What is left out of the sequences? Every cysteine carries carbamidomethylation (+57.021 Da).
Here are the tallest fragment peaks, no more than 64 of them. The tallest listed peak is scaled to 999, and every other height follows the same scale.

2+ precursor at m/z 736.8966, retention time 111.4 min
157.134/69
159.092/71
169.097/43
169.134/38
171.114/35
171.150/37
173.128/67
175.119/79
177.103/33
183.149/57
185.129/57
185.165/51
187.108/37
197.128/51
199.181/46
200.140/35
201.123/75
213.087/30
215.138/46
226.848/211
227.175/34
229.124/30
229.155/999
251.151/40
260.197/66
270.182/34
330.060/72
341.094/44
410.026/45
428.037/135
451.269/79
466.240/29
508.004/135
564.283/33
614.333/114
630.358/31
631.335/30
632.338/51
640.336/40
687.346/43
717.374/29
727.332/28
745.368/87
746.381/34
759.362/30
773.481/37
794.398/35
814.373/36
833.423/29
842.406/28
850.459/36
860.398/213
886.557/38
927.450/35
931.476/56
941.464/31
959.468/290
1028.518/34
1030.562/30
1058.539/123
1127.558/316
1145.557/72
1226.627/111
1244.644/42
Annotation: 169.097 internal-VS-H2O, 169.134 internal-VP-CO, 173.128 a2, 187.108 internal-VS, 197.128 internal-VP, 201.123 b2, 229.155 y2, 251.151 internal-LH, 451.269 b4, 564.283 b10-H2O(2+), 614.333 b5, 717.374 a6, 745.368 b6, 860.398 b7, 931.476 a8, 941.464 b8-H2O, 959.468 b8, 1058.539 b9, 1127.558 b10-H2O, 1145.557 b10, 1226.627 b11-H2O, 1244.644 b11
Call: TVLHYMDVVSVPL (0.99)
PTMs: none; Monoisotopic mass: 1471.7745 Da; Intensity explained: 58%; Bond coverage: 9 of 12; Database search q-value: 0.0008; Source protein: N-acetylneuraminate lyase (nanA, P0A6L5); Protein's organism: Escherichia coli; Peptide ends: one end was not made by the enzyme

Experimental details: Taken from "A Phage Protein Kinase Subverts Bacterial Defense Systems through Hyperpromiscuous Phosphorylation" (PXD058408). organism=Escherichia coli. Conditions of this sample: material: cells. Digestion was done with trypsin. Ion dissociation was performed by HCD.